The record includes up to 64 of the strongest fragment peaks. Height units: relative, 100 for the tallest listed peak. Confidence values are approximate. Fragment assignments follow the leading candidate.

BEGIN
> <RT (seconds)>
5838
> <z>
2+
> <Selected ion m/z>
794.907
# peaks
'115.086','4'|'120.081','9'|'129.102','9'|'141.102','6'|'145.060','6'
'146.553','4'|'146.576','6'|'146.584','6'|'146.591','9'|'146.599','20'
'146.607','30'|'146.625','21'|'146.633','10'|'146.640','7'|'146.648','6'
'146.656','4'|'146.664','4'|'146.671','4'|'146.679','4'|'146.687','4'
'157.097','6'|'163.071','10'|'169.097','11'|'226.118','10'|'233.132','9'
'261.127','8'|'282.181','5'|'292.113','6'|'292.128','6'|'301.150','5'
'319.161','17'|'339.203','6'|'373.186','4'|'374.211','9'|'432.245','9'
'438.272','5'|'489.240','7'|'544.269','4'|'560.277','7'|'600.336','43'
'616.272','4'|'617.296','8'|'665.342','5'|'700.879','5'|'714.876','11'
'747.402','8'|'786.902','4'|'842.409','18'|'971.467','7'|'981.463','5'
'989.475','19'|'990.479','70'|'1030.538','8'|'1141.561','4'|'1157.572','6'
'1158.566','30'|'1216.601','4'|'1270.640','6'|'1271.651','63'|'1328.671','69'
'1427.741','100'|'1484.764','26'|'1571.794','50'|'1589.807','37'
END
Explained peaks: {"y2 +GS": 163.071, "y4 +GV": 319.161, "y5 +I": 432.245, "y7 +PA": 600.336, "y8 +F": 747.402, "b2 +M(ox)L": 261.127, "b3 +L": 374.211, "b4 +D": 489.240, "b5 +A": 560.277, "b6 +G": 617.296, "b8 +PQ": 842.409, "b9 +F": 989.475, "b11 +PA": 1157.572, "b12 +I": 1270.640, "y2-H2O": 145.060, "y4-H2O": 301.150, "b9-H2O": 971.467, "a2": 233.132, "int AGP": 226.118, "int PAI": 282.181, "int PAIG": 339.203, "int PQF": 373.186, "int PAIGV": 438.272, "imm. F": 120.081}
Best hit: M(ox)LLDAGPQFPAIGVGS - secure
Calculated mass: 1587.7967 Da
Backbone bonds with an ion: 10 of 15
Protein: Zinc finger protein ZIC 2 (ZIC2, O95409)
Organism: Homo sapiens
Precursor neutral mass: 1587.799 Da
Order not fixed by the main ion series: M1-L2, P7-Q8, P10-A11, G13-V14, G15-S16

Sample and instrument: Organism of origin: Homo sapiens. Sample details: run type: fraction series; strain: SK-N-MC expressing HLA-A*02:01; material: cells; health: Ewing sarcoma; treatment: untreated; extract: HLA class I peptides (bb7.2 immunoprecipitation); fraction: 2. Digestion protocol: none (no protease). Instrument used: Orbitrap Fusion.